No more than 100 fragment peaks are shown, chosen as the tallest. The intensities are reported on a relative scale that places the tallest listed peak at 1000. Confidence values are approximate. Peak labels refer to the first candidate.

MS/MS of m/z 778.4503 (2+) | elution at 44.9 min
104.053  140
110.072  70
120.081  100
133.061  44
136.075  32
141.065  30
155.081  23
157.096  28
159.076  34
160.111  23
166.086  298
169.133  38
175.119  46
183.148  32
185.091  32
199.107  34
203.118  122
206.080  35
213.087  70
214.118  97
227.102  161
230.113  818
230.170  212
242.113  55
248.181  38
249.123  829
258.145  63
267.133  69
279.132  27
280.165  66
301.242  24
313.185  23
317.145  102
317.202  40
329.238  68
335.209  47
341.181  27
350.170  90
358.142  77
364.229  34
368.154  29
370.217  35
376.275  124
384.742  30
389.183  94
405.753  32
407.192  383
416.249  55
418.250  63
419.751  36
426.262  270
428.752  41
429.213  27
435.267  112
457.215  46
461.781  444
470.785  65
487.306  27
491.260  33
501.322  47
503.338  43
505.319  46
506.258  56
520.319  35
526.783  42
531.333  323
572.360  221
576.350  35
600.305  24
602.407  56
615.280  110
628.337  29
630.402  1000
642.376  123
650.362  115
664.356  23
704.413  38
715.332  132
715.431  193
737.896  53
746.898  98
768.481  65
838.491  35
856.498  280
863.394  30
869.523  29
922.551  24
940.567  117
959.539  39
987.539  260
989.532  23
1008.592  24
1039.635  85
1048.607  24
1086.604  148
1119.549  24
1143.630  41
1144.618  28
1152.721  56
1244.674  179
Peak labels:
133.061 y1
230.113 y2
317.145 y3
329.238 b1
501.322 b3
572.360 b4
768.481 b6
869.523 b7
940.567 b8
1039.635 b9
1152.721 b10
213.087 y2-NH3
922.551 b8-H2O
301.242 a1
230.170 tag ion
Match: (tmt)-VTAAPVTAVLSSPN (confident)
Precursor error: +2.6 ppm; Share of listed intensity explained: 19%; Cleavages seen: 11 of 13; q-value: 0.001; Cleavage: one end was not made by the enzyme

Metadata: The sample analysed here came from Oceanidesulfovibrio marinus. Conditions of this sample: run type: fraction series; strain: CS1; material: cells. Protease for the digest: trypsin. How were the spectra acquired? On Q Exactive Plus, using HCD.